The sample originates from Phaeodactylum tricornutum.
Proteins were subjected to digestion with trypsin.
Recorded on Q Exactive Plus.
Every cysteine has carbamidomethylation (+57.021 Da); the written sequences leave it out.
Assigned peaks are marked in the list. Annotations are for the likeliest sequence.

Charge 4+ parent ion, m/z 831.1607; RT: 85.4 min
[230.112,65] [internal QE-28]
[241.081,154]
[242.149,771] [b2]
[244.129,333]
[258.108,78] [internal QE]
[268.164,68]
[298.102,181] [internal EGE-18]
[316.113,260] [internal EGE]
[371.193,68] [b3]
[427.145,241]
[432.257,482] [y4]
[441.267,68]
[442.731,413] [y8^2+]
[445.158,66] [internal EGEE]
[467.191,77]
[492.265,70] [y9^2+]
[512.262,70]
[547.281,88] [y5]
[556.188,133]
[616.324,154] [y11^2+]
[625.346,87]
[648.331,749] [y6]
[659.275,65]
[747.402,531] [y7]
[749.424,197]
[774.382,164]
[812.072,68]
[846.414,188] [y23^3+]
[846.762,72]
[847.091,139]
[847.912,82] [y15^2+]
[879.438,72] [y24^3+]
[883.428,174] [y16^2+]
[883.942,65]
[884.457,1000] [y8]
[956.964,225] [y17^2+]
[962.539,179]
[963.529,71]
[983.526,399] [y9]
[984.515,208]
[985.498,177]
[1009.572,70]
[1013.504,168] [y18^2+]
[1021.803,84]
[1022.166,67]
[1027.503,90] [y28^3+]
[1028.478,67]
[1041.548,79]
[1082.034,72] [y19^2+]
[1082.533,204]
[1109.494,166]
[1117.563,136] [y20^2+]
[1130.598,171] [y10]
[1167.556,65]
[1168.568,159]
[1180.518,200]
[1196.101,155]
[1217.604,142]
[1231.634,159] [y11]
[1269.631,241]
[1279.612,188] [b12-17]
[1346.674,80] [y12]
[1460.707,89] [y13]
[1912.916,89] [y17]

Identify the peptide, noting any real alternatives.
LQEGEEVFGVAHLFASFNDTFVHVTDLSGR [0.99]

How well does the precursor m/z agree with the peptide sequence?
Calculated m/z 831.1598 implies an error of +1.0 ppm.

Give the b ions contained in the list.
b2 and b3.